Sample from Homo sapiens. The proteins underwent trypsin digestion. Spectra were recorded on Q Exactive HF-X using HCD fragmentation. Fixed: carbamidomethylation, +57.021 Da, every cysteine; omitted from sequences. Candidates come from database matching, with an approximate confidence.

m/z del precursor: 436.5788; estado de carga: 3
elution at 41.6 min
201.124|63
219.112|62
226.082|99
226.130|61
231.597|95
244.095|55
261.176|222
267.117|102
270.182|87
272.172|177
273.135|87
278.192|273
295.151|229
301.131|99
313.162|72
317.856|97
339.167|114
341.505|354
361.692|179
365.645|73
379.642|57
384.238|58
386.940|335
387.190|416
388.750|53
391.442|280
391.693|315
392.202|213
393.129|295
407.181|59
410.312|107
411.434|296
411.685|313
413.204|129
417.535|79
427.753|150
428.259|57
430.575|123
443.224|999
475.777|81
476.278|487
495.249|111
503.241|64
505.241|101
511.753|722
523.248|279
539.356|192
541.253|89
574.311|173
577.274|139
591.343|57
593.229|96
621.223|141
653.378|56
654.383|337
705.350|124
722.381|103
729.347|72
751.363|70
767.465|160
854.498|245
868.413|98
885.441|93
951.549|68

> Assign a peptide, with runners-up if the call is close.
QDLPSLDEK[+4.0251]PR[+6.0201] - firm

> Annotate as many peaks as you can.
476.278 y8++; 654.383 y5; 523.248 b5-H2O; 278.192 y2; 854.498 y7; 261.176 y4-H2O++; 539.356 y4; 767.465 y6; 427.753 y7++; 413.204 internal-DLPS; 430.575 parent-H2O+++; 339.167 b3-H2O; 410.312 y3; 226.082 b2-H2O; 317.856 y8+++; 270.182 y4++; 751.363 b7-H2O; 951.549 y8; 384.238 y6++; 244.095 b2